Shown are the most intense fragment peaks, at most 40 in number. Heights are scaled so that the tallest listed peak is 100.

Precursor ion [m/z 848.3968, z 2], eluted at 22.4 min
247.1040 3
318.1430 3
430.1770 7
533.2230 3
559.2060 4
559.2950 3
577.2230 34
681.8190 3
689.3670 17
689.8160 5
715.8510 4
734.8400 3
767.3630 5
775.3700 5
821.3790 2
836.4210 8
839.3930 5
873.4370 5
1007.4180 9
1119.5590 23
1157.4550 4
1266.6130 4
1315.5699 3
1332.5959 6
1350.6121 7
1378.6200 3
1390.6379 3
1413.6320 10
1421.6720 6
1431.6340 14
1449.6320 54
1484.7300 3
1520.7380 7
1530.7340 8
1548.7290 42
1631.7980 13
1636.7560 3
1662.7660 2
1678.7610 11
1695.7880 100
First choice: [+42.0106]-VSSNM[+15.9949]PWFKGWAVE
P(correct): 0.35
Close rivals: something else 0.65
Observed mass: 1694.779 Da
Ion assignments:
689.3670	y(6)
836.4210	y(7)
1119.5590	y(9)
1266.6130	y(10)
577.2230	b(5)
1007.4180	b(8)
1378.6200	b(11)
689.8160	b(11)++
1548.7290	b(13)
681.8190	y(11)-H2O++
1431.6340	b(12)-H2O
1484.7300	b(13)-CH4SO
1530.7340	b(13)-H2O
1520.7380	a(13)
839.3930	p-H2O++
1695.7880	p

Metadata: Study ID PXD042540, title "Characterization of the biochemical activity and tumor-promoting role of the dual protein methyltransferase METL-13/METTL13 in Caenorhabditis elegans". organism=Caenorhabditis elegans. Proteins were proteolysed with Glu-C.